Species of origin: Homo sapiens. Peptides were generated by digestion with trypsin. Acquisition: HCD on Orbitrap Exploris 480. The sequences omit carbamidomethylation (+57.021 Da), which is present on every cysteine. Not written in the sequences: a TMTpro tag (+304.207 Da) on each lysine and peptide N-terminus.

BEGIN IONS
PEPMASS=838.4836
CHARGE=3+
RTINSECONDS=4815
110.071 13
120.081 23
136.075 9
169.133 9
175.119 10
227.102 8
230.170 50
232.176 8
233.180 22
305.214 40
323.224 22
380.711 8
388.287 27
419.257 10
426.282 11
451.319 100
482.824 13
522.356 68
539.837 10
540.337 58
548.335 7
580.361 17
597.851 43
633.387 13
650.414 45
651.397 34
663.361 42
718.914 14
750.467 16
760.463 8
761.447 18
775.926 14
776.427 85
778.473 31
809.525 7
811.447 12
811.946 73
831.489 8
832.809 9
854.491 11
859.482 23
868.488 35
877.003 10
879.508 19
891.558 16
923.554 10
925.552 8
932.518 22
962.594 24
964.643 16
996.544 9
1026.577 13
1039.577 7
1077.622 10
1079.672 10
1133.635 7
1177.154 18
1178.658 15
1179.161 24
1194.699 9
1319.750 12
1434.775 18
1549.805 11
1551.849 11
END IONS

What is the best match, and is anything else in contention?
NKLN(deam)DLEDALQQAK (prob. 99%)

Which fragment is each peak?
* 451.319 = y1
* 776.427 = b8²⁺
* 811.946 = b9²⁺
* 522.356 = y2
* 540.337 = b4²⁺
* 650.414 = y3
* 597.851 = b5²⁺
* 305.214 = cleaved tag
* 868.488 = b10²⁺
* 778.473 = y4
* 962.594 = y6
* 859.482 = b10-H2O²⁺
* 932.518 = b11²⁺
* 1434.775 = y10
* 761.447 = y4-NH3
* 964.643 = b3
* 891.558 = y5
* 718.914 = b7²⁺
* 633.387 = y3-NH3
* 482.824 = b3²⁺
* 1319.750 = y9
* 1549.805 = y11
* 426.282 = b2²⁺
* 1551.849 = b8
* 419.257 = b1
* 1079.672 = b4
* 1077.622 = y7
* 996.544 = b12²⁺
* 832.809 = prec-NH3³⁺
* 1194.699 = b5
* 760.463 = y4-H2O
* 1039.577 = y13-NH3²⁺

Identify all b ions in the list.
b1, b2, b3, b4, b5, b7, b8, b9, b10, b11 and b12.

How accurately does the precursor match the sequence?
Against the calculated m/z of 838.4846, the error is -1.1 ppm.